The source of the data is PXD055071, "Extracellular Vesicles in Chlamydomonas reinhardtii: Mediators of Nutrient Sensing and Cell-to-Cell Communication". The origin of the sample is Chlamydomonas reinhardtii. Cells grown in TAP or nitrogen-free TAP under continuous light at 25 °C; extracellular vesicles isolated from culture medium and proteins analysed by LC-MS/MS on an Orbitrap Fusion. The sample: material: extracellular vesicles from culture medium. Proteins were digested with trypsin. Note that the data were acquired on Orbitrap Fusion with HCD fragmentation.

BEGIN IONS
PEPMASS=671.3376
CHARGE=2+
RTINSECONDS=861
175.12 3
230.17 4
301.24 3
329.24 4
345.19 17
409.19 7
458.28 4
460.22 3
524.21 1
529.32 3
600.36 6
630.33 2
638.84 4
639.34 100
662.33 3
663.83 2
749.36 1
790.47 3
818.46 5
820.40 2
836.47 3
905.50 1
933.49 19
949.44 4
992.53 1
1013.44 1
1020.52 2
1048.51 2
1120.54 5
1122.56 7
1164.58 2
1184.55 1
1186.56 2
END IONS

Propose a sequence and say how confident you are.
[+229.1629]-VEAAAFN[+0.9840]SM[+15.9949]R
Est. probability: 0.99

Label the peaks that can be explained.
y1 175.12
y3 409.19
y4 524.21
y9 1013.44
b1 329.24
b2 458.28
b3 529.32
b4 600.36
b6 818.46
b7 933.49
b8 1020.52
y3-CH4SO 345.19
y4-CH4SO 460.22
y7-CH4SO 749.36
y8-CH4SO 820.40
y9-CH4SO 949.44
a1 301.24
a6 790.47
a7 905.50
a8 992.53
precursor-CH4SO++ 639.34
precursor-H2O++ 662.33
tag ion 230.17

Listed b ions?
b1, b2, b3, b4, b6, b7 and b8.

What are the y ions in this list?
y1, y3, y4 and y9.

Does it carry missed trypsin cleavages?
It has none.